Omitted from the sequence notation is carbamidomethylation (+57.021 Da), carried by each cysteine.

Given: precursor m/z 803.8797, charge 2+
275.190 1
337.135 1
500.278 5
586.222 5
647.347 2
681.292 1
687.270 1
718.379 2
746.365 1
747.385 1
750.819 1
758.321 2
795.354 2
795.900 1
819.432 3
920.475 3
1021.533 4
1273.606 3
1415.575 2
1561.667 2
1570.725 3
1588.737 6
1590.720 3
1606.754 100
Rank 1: DFADHTTTAFPEVR - 0.99
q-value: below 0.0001 | Species: Caulobacter vibrioides | Observed mass: 1605.745 Da | Order not shown by the fragments: F2-A3, D4-H5, P11-R14
Matched peaks: y_4 = 500.278, y_5 = 647.347, y_6 = 718.379, y_7 = 819.432, y_8 = 920.475, y_9 = 1021.533, y_11 = 1273.606, y_13++ = 746.365, b_5 = 586.222, b_6 = 687.270, precursor-NH3++ = 795.354

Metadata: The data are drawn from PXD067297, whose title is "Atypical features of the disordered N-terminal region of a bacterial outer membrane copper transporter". Taxonomy: Caulobacter vibrioides NA1000. The sample: strain: NA1000; medium: PYE. The digestion used trypsin. Data were collected on timsTOF Pro.